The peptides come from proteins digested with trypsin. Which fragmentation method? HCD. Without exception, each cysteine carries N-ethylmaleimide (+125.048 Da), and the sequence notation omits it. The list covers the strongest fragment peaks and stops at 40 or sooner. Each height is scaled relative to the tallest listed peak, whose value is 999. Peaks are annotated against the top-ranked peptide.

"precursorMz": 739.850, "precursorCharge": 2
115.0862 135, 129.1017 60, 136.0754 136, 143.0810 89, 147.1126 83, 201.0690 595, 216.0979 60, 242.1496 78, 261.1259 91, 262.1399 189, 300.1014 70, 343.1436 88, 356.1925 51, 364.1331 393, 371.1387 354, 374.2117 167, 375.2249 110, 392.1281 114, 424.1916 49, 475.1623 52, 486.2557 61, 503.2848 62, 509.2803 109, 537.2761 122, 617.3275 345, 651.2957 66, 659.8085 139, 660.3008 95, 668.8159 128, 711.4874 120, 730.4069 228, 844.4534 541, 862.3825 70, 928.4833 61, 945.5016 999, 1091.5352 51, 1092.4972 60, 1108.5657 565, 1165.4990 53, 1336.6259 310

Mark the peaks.
115.09 a2, 129.10 y1-H2O, 136.08 immonium Y, 143.08 b2, 147.11 y1, 216.10 TN internal, 242.15 QL internal, 262.14 y2, 300.10 AC internal, 343.14 a3, 356.19 LNQ internal, 364.13 CY-CO internal, 371.14 b3, 375.22 y3, 392.13 CY internal, 486.26 y4-NH3, 503.28 y4, 617.33 y5, 659.81 y10-H2O++, 660.30 y10-NH3++, 668.82 y10++, 730.41 y6, 844.45 y7, 862.38 b7, 928.48 y8-NH3, 945.50 y8, 1091.54 y9-NH3, 1108.57 y9, 1336.63 y10

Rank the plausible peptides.
1. AACYTNLNQLDK	very strong, 99%

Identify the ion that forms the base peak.
The peak at m/z 945.5016 belongs to y8, i.e. the last 8 residues (TNLNQLDK), charge 1+.

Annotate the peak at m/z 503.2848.
m/z 503.2848 is identified as y4, representing the last 4 residues (QLDK), charge 1+.

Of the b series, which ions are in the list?
b2, b3 and b7.

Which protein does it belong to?
BY PROTMAP: gi|342321232|gb|EGU13166.1| ADP/ATP carrier receptor [Rhodotorula glutinis ATCC 204091] (FGENESH: predicted gene_9.508, A0A0K3CQ54, Rhodotorula toruloides), residues 157 to 168; the same sequence is also encoded elsewhere (other genes: 3).